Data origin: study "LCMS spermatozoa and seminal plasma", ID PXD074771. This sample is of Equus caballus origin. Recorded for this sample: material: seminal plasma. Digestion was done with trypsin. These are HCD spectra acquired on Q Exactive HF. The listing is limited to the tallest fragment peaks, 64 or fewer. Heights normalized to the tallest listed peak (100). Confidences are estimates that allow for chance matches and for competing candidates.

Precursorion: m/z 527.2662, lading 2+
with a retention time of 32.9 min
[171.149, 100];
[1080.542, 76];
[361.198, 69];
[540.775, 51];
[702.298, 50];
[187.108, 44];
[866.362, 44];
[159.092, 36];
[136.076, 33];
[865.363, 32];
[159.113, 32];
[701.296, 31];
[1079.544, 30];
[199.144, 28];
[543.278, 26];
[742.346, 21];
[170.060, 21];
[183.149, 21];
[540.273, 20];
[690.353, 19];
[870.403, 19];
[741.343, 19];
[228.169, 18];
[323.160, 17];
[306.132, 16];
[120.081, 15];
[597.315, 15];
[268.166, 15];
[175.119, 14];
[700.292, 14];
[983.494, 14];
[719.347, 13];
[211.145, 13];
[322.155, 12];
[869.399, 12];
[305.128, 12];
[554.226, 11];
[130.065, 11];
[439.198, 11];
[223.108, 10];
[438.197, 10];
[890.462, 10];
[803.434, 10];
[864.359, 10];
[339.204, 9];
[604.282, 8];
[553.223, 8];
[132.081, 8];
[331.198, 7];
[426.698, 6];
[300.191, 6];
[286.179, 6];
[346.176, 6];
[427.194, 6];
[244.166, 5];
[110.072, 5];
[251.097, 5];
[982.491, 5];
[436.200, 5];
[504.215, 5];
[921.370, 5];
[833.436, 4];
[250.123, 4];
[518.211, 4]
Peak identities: [(120.081, "F immonium"), (136.076, "Y immonium"), (223.108, "a2"), (244.166, "y2"), (331.198, "y3"), (346.176, "b3-H2O"), (543.278, "y5"), (690.353, "y6"), (803.434, "y7"), (890.462, "y8")]
Top candidate: YSLFPDSPK (fairly high, 90%)
Mods: none
Elemental formula: C50H72N10O15
Calculated monoisotopic mass: 1052.5179 Da
Backbone bonds with an ion: 6 of 8
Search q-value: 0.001
Protein match: Matrix metallopeptidase 7 (MMP7, A0A9L0T9Q1)
Protein positions: 95-103
Neutral mass: 1052.518 Da
Specificity: one end was not made by the enzyme
Order taken from the database: P5-D6, P8-K9